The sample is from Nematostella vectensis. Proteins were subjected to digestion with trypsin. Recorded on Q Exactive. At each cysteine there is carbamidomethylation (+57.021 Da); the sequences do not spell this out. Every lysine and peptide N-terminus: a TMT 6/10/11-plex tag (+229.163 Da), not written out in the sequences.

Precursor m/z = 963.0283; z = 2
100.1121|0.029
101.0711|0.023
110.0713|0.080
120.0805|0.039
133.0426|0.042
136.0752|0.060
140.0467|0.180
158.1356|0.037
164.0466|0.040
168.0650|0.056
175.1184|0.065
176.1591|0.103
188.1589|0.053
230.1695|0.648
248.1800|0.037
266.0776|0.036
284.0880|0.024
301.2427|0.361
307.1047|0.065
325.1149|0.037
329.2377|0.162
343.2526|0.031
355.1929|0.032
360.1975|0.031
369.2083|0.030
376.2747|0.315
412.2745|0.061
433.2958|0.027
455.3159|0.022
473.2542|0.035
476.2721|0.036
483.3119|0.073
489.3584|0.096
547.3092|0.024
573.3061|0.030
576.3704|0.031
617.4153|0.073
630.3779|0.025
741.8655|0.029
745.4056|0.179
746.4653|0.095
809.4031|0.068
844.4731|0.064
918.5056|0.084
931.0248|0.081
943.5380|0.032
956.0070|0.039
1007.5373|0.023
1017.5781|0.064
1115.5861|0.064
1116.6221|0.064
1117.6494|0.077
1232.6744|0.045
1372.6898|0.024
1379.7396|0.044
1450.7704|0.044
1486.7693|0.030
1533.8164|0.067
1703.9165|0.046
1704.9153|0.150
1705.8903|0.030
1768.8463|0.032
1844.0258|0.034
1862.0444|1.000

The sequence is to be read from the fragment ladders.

The neutral mass calculated from the precursor m/z 963.0283 and charge 2+ is 1924.042 Da.

y series | from C-terminus | start H2O + H+ (19.018):
y1 376.2747: +357.2569 = K(+229.16)
y2 489.3584: +113.0837 = L/I
y3 617.4153: +128.0569 = Q
y4 746.4653: +129.0500 = E
y6 918.5056: +172.0403 = possibly D + G (order not shown)
y7 1017.5781: +99.0725 = V
Gap from the last y ion to MH+: 907.47 = residues not identified by this step

Series: b; read from: N-terminus; start: a proton (1.007):
b1 329.2377: +328.2304 = V with the terminal +229.16
b2 476.2721: +147.0344 = M(+15.99)
b3 547.3092: +71.0371 = A
b5 809.4031: +262.0939 = possibly D + F, or M + M (order not shown)
b7 1007.5373: +198.1342 = maybe V + V

Given the precursor mass, the b ion at 809.4031 and the y ion at 1017.5781 break bonds that are 99.08 apart: V

Combined: VM[Oxidation]A<gap 262.0939>VV<gap 172.0403>EQLK. These steps give only the mass of each gap. Read L as L or I.

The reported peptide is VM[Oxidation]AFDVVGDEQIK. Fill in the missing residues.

FD weighs 262.095, for the gap of 262.0939.
GD weighs 172.048, for the gap of 172.0403.
Whole peptide: calculated 1924.038 Da, measured 1924.042.

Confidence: secure
Ion assignments: 376.2747 y1, 489.3584 y2, 617.4153 y3, 746.4653 y4, 918.5056 y6, 1017.5781 y7, 329.2377 b1, 476.2721 b2, 547.3092 b3, 809.4031 b5, 1007.5373 b7, 412.2745 b2-CH4SO, 483.3119 b3-CH4SO, 630.3779 b4-CH4SO, 745.4056 b5-CH4SO, 844.4731 b6-CH4SO, 943.5380 b7-CH4SO, 1115.5861 b9-CH4SO, 1372.6898 b11-CH4SO, 301.2427 a1, 931.0248 precursor-CH4SO^2, 101.0711 imm Q, 120.0805 imm F, 230.1695 tag ion